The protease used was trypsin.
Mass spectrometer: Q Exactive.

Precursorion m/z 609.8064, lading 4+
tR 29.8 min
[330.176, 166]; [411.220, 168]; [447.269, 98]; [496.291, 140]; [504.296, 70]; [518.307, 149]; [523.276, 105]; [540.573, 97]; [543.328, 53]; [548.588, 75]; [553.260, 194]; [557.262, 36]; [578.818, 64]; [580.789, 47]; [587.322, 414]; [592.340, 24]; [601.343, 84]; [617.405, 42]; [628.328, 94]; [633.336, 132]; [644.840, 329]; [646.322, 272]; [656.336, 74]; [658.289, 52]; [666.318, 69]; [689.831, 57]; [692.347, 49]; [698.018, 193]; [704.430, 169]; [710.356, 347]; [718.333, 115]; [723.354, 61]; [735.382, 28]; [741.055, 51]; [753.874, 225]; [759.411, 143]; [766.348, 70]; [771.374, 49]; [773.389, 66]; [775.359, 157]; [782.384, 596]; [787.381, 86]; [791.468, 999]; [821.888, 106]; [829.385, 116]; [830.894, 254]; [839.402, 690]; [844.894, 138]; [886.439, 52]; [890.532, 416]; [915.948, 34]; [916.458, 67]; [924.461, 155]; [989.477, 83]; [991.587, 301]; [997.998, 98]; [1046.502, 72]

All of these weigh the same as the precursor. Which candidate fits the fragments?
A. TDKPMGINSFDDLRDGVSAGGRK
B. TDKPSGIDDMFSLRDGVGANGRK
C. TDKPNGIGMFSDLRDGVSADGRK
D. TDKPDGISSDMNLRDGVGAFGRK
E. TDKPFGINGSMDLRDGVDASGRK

Answer: E
Tally of matched b and y ions: 3 for A, 4 for B, 6 for C, 4 for D and 14 for E.

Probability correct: 99%
Annotation:
- y4, 447.269
- y5, 518.307
- y11-NH3++, 578.818
- y11++, 587.322
- y6, 633.336
- y12++, 644.840
- b6, 646.322
- y20+++, 698.018
- y13++, 710.356
- y14++, 753.874
- b7, 759.411
- y15-H2O++, 773.389
- y15++, 782.384
- y16-NH3++, 830.894
- y16++, 839.402
- y9-H2O, 886.439
- y18-NH3++, 915.948
- y18-NH3++ isotope, 916.458
- y18++, 924.461
- y19-NH3++, 989.477
- y19++, 997.998